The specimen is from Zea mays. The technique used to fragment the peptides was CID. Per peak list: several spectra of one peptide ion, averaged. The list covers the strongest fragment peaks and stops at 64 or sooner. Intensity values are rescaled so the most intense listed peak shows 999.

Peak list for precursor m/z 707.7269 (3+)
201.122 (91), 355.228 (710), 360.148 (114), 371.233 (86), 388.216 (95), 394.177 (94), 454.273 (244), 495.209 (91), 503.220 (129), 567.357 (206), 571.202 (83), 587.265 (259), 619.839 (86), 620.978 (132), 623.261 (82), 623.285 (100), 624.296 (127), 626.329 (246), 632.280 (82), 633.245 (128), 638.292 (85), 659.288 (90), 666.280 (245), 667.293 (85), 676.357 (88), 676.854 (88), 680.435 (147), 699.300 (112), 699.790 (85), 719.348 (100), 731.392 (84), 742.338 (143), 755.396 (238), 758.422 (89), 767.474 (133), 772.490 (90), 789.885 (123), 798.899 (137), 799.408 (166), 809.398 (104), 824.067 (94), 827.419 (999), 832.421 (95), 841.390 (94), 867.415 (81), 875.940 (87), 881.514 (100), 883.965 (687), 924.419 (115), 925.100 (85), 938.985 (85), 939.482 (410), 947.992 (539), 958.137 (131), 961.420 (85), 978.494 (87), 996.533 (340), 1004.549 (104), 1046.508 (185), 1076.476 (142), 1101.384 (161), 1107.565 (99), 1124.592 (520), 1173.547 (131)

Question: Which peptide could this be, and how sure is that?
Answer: IIQIGSGTNIQDNSLIHVAK
Match confidence: 99%
Competing matches: n/a

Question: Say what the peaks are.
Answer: {"y16(2+)": 827.42, "b3": 355.23, "y17(2+)": 883.97, "y18(2+)": 947.99, "y10": 1124.59, "y18-NH3(2+)": 939.48, "y9": 996.53, "y4": 454.27, "y14(2+)": 755.40, "y5": 567.36, "y15(2+) M+1": 799.41, "y6": 680.44, "y15(2+)": 798.90, "y7": 767.47, "internal SGTN": 360.15, "y19(2+)": 1004.55, "y8": 881.51, "y10-NH3": 1107.57, "y2-NH3": 201.12, "y12(2+)": 676.36, "y12(2+) M+1": 676.85, "y18-H2O(2+)": 938.99}

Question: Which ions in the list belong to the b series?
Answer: b3.

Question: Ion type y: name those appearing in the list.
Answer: y4, y5, y6, y7, y8, y9, y10, y12, y14, y15, y16, y17, y18 and y19.

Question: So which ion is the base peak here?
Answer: Identity of m/z 827.419: y16(2+) - the last 16 residues (GSGTNIQDNSLIHVAK), charge 2+.

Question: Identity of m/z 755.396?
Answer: That's y14(2+) at m/z 755.396, in other words the last 14 residues (GTNIQDNSLIHVAK), charge 2+.